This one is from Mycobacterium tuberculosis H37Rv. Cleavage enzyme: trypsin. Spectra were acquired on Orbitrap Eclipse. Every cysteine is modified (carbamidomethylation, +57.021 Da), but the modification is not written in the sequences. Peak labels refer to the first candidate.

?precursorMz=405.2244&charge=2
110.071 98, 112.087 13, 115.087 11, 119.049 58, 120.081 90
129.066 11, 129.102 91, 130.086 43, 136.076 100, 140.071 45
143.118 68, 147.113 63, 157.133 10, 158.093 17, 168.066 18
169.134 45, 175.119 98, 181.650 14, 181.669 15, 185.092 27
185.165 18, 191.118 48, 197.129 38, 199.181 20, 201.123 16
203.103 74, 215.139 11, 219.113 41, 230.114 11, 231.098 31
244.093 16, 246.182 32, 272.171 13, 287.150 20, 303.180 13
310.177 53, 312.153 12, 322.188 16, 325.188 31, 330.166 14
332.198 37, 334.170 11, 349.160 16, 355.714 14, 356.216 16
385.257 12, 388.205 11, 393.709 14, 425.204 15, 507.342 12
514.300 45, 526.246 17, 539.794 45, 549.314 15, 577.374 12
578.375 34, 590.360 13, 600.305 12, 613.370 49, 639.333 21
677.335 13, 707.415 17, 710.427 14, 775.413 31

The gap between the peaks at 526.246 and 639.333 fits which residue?
Gap 113.087: leucine or isoleucine (L/I), residue mass 113.084.

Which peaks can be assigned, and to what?
- y1, 147.11
- y2, 310.18
- y3, 425.20
- y4, 526.25
- y5, 639.33
- y1-H2O, 129.10
- y1-NH3, 130.09
- a2, 143.12
- immonium Y, 136.08

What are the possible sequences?
GLLTDYK
P(correct): 99%
Other possibilities: none found